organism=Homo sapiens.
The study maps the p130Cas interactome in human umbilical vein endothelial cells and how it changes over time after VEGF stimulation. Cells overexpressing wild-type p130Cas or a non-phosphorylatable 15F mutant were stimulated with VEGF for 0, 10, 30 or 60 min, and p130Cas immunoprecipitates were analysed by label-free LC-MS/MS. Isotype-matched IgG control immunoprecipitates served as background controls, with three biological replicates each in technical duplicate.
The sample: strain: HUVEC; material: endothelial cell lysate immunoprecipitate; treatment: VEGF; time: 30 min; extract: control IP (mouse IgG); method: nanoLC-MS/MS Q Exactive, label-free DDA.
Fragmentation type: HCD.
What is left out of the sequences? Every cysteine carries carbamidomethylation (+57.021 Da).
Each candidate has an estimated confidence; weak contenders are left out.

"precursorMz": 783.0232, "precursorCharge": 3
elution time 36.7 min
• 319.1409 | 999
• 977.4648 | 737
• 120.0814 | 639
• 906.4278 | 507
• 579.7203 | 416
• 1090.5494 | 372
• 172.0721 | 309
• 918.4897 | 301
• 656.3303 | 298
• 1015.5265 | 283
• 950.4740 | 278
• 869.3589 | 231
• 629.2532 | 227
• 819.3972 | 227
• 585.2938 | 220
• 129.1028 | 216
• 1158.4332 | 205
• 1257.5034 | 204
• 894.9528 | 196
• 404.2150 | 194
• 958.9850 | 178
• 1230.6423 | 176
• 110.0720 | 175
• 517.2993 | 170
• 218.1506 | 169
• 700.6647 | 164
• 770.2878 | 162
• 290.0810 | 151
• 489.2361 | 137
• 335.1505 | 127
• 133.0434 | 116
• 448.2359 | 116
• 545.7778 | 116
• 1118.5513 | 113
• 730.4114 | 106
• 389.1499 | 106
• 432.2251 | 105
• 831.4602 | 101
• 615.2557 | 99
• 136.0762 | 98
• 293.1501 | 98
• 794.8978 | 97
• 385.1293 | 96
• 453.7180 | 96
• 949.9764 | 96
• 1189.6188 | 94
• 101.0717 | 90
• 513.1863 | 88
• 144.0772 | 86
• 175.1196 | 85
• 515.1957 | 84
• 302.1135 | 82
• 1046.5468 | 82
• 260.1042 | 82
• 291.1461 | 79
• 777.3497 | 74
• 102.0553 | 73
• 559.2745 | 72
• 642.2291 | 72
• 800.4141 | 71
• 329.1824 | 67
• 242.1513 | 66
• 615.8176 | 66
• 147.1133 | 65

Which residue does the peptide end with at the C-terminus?
The residue is arginine (R).

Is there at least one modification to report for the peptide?
No reportable modification.

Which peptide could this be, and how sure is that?
SCHQEQVCEVIASYAHLCR
Certainty: 0.99

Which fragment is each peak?
imm. Q = 101.0717, imm. E = 102.0553, imm. H = 110.0720, imm. C(cam) = 133.0434, imm. Y = 136.0762, y1 = 175.1196, int CE = 290.0810, y4^2+ = 293.1501, y2 = 335.1505, b3 = 385.1293, int VCE = 389.1499, y3 = 448.2359, y7^2+ = 453.7180, y8^2+ = 489.2361, b4 = 513.1863, b8^2+ = 515.1957, y9^2+ = 545.7778, b9^2+ = 579.7203, y4 = 585.2938, b10^2+ = 629.2532, b5 = 642.2291, y5 = 656.3303, y17^3+ = 700.6647, b6 = 770.2878, parent-NH3^3+ = 777.3497, y6 = 819.3972, b7 = 869.3589, y7 = 906.4278, y8 = 977.4648, y9 = 1090.5494, b9 = 1158.4332, y10 = 1189.6188, b10 = 1257.5034